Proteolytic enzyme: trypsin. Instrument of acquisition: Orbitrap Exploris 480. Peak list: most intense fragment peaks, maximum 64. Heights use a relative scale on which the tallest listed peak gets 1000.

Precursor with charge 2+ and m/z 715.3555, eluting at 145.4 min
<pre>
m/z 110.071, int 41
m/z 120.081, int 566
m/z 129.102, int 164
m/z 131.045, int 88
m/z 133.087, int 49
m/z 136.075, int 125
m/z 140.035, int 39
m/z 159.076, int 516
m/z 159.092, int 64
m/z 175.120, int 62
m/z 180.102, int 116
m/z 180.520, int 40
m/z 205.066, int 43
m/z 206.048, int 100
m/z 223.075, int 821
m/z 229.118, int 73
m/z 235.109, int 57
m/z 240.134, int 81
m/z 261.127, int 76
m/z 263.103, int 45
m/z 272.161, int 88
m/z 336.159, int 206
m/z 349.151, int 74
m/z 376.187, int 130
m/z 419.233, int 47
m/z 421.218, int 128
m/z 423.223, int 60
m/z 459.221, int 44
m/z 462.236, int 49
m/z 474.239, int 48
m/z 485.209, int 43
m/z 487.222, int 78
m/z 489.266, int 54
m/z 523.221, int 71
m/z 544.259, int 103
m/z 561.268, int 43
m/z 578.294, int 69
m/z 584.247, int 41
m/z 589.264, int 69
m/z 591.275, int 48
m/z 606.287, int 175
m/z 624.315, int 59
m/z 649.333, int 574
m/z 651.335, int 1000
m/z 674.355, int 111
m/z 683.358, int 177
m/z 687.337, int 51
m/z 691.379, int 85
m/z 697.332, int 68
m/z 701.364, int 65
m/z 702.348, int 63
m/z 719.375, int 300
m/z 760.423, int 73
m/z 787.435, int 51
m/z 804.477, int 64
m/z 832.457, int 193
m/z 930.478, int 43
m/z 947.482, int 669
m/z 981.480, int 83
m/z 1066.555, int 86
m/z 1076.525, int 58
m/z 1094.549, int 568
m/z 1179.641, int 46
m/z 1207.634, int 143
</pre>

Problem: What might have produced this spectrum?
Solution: KESNFLIDFLM[+15.9949]G (confidence 99%)

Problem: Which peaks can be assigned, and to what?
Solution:
120.081  Imm-F
159.076  y2-CH4SO
205.066  y2-H2O
223.075  y2
229.118  internal ID
235.109  internal DF-CO
240.134  b2-H2O
261.127  internal LM[+15.9949]
263.103  internal DF
272.161  y3-CH4SO
336.159  y3
349.151  internal SNF
376.187  internal IDF
459.221  b4
462.236  internal SNFL
474.239  b8²⁺
523.221  internal DFLM[+15.9949]
578.294  a5
589.264  b5-NH3
606.287  b5
683.358  precursor-CH4SO²⁺
691.379  a6
701.364  b6-H2O
702.348  b6-NH3
719.375  b6
760.423  y7-CH4SO
832.457  b7
947.482  b8
1066.555  a9
1094.549  b9
1179.641  a10
1207.634  b10

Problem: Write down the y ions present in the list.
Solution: y2 and y3.

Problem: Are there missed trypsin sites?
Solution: 1 left uncut: after K1.

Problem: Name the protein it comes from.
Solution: ADP,ATP carrier protein 2 (PET9, P18239), residues 19 to 30.

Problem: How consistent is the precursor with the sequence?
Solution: Referenced to the computed m/z of 715.3552, the error is +0.4 ppm.